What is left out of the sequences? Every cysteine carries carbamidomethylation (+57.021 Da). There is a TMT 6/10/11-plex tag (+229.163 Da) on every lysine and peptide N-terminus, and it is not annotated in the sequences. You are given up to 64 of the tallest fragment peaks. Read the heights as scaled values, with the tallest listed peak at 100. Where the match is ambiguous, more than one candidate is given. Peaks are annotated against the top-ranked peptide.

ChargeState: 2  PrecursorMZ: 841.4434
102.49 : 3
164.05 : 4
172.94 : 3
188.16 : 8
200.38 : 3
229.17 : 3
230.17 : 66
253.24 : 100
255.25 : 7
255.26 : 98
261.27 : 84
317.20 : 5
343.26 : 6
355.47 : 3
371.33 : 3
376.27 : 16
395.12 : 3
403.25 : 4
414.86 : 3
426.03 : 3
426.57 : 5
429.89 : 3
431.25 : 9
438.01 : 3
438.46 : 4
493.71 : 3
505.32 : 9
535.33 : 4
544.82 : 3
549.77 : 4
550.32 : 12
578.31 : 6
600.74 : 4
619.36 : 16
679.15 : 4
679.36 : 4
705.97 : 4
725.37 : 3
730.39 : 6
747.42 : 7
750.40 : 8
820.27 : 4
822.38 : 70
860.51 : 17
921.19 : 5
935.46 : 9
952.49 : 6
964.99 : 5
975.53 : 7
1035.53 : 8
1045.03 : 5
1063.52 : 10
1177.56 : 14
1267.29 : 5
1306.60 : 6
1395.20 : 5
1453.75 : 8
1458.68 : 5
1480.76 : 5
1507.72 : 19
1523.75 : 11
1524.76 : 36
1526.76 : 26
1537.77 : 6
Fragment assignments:
- y1 +K, 376.27
- y2 +E, 505.32
- y3 +N, 619.36
- y4 +Q, 747.42
- y5 +L, 860.51
- y6 +D, 975.53
- b1 +S, 317.20
- b2 +N, 431.25
- b3 +F, 578.31
- b5 +ED, 822.38
- b6 +L, 935.46
- b7 +Q, 1063.52
- b8 +N, 1177.56
- b9 +E, 1306.60
- y4-NH3, 730.39
- a2, 403.25
- a3, 550.32
- a7, 1035.53
- tag ion, 230.17
Sequence: SNFEDLQNEK [99%]
Mods: only the fixed ones
Monoisotopic mass: 1680.8725 Da
Intensity explained: 35%
Backbone bonds with an ion: 9 of 9
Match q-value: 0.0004
Taxon: Mytilus galloprovincialis
Order not fixed by the main ion series: none

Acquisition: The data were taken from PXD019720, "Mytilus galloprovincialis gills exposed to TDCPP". Sample origin: Mytilus galloprovincialis. Digest: trypsin. Acquisition instrument: LTQ Orbitrap Elite.